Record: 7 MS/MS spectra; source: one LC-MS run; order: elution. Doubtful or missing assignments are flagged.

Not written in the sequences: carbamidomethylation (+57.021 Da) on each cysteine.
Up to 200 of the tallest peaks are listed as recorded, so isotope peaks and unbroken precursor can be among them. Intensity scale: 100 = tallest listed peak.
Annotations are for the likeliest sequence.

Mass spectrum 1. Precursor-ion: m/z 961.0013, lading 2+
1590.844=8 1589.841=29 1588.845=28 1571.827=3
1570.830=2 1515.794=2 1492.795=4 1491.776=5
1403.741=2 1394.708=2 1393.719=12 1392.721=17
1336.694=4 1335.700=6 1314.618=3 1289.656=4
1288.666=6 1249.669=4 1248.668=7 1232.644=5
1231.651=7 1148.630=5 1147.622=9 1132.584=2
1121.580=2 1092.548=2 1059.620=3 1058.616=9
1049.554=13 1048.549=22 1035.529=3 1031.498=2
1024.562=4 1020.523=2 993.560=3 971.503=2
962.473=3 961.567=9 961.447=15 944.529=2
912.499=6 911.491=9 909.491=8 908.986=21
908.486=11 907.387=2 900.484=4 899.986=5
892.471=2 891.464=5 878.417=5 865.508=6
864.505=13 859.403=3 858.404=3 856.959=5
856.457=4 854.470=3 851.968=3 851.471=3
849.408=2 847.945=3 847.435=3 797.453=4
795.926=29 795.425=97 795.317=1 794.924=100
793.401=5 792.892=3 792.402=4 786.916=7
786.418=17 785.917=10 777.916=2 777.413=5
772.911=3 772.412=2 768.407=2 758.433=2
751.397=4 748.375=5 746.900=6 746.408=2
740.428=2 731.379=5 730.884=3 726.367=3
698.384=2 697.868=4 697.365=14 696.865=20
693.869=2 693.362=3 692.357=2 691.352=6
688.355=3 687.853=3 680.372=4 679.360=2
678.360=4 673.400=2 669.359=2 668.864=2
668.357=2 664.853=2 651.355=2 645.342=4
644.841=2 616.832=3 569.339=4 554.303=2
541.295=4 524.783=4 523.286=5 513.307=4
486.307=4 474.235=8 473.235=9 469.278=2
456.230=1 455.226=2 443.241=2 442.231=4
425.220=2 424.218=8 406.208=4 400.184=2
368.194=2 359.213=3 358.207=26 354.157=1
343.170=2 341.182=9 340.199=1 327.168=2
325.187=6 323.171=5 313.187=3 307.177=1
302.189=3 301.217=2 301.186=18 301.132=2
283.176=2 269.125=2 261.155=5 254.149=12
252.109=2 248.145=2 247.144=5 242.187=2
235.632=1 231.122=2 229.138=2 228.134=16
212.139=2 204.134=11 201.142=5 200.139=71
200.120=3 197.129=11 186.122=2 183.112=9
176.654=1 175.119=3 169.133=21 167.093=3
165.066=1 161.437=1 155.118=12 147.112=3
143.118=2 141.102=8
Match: not identified
Precursor neutral mass: 1919.988 Da

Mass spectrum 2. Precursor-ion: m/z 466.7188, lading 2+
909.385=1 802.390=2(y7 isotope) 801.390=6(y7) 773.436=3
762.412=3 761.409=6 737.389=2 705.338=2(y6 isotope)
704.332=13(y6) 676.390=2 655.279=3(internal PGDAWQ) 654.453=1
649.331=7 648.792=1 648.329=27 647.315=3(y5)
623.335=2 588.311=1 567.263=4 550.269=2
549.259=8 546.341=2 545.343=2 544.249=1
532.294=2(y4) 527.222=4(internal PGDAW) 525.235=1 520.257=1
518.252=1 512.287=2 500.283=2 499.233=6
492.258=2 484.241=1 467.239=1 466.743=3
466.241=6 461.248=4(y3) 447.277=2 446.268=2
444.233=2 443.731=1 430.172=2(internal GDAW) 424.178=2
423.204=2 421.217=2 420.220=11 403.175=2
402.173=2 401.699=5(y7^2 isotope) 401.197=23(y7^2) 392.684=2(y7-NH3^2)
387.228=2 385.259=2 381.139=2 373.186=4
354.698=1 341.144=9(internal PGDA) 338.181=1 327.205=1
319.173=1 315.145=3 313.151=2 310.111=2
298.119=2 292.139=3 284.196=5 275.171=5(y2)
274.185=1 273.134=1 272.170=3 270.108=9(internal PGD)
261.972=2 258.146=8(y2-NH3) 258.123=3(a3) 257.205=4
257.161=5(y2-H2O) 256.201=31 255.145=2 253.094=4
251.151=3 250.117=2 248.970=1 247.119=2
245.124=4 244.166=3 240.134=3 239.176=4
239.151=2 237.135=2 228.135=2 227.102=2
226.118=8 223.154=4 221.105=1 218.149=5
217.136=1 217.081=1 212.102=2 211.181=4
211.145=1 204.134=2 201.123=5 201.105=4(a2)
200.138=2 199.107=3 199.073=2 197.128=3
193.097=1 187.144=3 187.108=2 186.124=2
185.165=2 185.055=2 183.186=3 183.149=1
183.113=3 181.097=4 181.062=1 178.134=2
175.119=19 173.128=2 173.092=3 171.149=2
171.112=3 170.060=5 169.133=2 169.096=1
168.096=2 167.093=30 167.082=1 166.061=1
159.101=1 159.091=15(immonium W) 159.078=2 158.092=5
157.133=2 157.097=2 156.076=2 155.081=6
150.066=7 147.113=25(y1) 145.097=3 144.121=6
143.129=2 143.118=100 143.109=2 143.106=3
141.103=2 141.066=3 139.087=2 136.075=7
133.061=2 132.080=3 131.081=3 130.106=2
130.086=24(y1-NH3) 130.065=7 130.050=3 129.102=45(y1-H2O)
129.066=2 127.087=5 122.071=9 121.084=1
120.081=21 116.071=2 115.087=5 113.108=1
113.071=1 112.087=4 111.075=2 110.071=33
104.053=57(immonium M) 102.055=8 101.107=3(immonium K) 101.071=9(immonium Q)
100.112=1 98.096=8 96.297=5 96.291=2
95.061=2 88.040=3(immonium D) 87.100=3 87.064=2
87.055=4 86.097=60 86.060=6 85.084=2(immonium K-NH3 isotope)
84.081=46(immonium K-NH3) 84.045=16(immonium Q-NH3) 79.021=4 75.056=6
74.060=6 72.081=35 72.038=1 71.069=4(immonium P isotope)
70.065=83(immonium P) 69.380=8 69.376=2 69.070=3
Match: MPGDAWQK - secure, 99%
Modified residues: none
Precursor error: +0.9 ppm
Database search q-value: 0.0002
Precursor neutral mass: 931.423 Da

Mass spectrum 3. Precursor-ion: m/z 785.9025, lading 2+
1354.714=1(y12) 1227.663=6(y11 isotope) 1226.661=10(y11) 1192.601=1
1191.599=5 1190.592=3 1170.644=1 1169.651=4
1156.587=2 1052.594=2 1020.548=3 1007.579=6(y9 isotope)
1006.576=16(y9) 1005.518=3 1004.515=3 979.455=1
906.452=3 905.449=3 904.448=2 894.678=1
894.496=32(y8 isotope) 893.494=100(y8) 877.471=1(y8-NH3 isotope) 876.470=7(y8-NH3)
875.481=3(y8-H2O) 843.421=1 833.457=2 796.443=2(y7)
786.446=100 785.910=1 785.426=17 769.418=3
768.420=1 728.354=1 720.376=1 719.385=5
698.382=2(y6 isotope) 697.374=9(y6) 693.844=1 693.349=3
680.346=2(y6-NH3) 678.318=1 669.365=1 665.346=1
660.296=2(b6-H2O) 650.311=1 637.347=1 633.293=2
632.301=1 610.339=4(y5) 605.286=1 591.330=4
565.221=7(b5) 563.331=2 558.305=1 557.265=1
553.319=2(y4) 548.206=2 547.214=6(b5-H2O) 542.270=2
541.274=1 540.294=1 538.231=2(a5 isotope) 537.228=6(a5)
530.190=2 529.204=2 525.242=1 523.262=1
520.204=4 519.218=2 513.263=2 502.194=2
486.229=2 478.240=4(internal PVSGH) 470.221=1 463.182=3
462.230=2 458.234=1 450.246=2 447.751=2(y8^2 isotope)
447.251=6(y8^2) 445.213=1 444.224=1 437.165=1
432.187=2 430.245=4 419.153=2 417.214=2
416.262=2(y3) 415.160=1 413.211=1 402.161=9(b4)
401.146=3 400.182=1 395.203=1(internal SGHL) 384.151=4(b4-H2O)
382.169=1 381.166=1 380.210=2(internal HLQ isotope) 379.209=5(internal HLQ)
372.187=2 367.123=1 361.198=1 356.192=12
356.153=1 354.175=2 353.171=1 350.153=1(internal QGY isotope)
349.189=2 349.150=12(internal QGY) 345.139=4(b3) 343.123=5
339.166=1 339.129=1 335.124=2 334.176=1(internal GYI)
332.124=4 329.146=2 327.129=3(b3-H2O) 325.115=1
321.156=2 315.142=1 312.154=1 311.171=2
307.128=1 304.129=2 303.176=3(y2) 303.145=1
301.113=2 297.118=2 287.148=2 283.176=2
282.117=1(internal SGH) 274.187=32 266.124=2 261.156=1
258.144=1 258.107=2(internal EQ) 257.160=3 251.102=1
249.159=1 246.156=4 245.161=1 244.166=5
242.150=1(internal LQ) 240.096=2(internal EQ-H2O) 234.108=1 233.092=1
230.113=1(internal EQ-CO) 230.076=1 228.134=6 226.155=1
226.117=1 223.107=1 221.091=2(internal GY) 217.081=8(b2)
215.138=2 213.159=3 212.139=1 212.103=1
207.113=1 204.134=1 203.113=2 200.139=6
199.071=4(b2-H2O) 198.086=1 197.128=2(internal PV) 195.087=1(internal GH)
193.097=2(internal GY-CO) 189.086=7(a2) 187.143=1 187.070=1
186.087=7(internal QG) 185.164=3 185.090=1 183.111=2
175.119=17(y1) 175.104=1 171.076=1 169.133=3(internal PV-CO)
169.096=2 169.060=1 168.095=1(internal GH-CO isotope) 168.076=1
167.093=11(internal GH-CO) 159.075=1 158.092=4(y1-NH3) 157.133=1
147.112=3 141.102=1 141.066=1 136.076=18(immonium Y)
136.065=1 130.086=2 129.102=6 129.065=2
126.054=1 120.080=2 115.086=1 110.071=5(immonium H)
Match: SEQGYIPVSGHLQR - secure, 99%
Modified residues: none
Precursor error: +0.3 ppm
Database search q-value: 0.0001
Precursor neutral mass: 1569.790 Da

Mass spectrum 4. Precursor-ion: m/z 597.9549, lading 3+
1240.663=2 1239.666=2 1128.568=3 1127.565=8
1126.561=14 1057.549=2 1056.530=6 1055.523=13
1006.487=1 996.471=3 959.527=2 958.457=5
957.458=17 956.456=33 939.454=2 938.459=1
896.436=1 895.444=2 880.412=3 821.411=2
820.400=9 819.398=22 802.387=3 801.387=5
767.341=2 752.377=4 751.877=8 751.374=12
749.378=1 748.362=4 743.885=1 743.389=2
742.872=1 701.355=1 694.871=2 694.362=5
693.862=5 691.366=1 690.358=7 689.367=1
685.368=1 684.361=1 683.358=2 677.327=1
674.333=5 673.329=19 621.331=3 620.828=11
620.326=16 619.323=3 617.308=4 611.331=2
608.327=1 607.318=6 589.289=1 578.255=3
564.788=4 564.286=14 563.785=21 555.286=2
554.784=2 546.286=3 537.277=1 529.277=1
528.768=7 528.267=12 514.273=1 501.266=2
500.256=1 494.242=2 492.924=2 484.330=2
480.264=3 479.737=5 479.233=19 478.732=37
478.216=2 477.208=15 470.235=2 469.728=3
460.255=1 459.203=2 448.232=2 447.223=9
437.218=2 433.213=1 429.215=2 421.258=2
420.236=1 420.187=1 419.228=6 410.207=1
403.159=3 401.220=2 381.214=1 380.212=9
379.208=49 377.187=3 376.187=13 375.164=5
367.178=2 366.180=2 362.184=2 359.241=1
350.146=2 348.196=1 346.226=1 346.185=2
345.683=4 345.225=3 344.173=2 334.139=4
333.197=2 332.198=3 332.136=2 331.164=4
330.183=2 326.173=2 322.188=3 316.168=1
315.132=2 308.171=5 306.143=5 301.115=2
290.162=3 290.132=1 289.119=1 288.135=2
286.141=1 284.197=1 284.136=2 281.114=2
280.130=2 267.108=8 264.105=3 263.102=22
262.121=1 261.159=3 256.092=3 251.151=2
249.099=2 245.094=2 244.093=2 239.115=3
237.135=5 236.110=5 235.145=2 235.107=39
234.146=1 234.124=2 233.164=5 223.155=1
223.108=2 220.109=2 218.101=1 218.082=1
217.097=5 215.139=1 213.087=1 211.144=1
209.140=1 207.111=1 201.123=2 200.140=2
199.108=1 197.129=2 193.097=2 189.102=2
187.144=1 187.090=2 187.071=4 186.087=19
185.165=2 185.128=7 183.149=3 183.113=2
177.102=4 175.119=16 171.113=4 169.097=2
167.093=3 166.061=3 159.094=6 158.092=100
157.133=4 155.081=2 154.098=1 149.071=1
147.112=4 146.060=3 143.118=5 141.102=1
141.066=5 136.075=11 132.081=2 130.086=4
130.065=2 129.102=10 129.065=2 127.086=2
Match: unidentified
Precursor neutral mass: 1790.843 Da

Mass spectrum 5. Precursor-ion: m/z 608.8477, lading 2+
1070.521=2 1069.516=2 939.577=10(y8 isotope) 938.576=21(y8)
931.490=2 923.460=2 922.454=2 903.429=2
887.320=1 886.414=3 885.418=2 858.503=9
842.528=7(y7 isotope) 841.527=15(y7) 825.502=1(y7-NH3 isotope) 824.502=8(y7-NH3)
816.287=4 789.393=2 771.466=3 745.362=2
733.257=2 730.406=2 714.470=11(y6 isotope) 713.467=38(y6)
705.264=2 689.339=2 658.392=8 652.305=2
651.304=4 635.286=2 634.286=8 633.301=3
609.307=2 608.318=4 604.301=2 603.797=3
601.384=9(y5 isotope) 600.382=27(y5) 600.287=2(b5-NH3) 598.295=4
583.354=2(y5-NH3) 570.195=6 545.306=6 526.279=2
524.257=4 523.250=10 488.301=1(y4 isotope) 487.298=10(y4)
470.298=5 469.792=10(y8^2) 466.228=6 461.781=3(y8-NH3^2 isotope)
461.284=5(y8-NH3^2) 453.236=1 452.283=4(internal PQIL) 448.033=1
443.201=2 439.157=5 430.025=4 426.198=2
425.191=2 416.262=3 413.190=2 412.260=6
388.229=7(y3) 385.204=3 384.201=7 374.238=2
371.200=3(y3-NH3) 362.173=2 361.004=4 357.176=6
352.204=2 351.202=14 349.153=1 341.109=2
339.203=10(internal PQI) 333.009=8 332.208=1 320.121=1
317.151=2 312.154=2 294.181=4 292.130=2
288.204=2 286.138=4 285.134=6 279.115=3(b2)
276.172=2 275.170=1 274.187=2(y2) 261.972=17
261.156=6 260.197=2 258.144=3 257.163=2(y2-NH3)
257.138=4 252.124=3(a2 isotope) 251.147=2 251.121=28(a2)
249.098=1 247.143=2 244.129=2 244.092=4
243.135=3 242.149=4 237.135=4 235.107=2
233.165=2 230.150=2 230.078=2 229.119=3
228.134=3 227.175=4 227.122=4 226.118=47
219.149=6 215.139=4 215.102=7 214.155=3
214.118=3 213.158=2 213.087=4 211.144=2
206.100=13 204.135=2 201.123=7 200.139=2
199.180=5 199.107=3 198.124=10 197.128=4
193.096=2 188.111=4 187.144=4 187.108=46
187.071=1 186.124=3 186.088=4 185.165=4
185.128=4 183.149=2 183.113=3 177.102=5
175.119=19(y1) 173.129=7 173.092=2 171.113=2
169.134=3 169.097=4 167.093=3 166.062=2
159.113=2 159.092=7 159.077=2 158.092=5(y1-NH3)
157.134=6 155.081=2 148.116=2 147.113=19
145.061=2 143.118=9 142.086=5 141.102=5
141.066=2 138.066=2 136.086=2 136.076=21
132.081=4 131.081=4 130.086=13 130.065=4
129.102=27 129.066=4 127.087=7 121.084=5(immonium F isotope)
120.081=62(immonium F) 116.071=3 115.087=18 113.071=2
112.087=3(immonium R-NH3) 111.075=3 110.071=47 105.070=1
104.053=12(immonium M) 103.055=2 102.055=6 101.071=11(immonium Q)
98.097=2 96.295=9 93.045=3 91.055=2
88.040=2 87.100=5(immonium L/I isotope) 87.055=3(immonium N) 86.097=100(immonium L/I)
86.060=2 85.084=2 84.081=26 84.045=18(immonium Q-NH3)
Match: MFPQILVNVR - secure, 99%
Modified residues: none
Precursor error: +0.9 ppm
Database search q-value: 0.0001
Precursor neutral mass: 1215.681 Da

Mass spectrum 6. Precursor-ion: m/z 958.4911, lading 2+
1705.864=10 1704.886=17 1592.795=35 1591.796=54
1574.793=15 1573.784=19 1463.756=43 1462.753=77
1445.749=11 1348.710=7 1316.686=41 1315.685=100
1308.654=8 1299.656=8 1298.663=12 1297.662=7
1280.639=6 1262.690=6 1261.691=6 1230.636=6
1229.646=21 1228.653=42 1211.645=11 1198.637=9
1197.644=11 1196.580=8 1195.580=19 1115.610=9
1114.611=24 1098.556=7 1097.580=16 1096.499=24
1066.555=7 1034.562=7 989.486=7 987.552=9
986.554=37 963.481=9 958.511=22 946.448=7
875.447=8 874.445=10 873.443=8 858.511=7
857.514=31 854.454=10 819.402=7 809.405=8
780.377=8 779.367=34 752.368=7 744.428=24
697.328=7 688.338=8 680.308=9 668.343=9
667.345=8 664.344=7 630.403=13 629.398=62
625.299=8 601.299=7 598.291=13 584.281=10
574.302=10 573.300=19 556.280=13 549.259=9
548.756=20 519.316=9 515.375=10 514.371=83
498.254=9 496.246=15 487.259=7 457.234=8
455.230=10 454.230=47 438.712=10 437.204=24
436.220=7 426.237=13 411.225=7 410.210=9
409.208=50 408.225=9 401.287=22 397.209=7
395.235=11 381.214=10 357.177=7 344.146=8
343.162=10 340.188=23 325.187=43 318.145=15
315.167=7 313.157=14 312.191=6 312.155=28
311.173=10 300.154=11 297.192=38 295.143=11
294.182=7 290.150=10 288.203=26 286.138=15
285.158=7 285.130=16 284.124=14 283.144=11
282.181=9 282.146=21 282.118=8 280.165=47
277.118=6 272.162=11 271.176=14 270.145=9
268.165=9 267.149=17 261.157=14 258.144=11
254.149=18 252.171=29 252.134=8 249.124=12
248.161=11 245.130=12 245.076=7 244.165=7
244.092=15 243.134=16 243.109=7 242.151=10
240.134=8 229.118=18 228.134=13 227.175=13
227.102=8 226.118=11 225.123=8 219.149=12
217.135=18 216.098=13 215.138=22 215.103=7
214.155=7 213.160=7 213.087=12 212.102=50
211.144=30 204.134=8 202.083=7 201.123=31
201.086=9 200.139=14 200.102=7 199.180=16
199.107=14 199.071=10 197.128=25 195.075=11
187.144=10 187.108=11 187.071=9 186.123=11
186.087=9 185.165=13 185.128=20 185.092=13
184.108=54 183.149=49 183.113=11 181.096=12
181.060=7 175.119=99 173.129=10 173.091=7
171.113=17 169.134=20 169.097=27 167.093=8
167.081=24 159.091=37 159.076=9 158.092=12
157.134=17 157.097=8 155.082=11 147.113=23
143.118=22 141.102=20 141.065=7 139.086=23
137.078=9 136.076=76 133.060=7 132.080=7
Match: none found
Precursor neutral mass: 1914.968 Da

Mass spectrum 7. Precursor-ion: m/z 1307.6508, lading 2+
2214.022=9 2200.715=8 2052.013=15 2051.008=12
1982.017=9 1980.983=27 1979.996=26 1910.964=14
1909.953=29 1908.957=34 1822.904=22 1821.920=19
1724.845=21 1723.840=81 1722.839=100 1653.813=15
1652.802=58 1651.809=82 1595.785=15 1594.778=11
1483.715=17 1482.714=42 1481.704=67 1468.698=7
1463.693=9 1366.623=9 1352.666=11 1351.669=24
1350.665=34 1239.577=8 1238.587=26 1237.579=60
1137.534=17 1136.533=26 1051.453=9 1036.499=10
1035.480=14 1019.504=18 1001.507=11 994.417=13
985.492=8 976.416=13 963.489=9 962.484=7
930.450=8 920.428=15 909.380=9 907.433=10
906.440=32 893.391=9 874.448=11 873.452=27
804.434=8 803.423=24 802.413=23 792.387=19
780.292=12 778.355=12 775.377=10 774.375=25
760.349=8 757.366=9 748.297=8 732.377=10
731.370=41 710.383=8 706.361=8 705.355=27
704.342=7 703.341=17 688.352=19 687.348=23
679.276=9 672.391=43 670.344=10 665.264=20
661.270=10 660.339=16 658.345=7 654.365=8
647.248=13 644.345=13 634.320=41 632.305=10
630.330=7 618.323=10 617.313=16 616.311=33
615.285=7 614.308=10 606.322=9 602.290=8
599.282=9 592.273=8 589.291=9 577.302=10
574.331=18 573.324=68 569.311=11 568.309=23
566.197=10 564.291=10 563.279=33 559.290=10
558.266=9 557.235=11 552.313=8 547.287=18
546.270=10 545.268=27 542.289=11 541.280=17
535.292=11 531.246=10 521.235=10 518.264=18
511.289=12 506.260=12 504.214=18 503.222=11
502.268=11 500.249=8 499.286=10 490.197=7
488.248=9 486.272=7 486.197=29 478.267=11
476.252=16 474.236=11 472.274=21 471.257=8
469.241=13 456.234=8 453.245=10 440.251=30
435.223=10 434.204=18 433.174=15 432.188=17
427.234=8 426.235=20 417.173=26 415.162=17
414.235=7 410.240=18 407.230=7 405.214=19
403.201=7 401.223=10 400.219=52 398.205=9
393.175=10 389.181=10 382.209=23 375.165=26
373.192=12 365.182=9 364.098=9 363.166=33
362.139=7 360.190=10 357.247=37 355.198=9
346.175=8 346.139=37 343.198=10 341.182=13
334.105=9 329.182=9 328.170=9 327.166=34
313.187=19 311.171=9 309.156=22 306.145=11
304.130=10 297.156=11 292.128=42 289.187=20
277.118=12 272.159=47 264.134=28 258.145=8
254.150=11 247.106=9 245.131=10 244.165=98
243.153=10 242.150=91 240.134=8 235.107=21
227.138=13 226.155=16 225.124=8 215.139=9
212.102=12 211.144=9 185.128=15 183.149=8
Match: no confident match
Precursor neutral mass: 2613.287 Da

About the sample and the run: The biological source of the sample is Escherichia coli. Digestion of the proteins employed trypsin. Data were collected with HCD fragmentation on Q Exactive.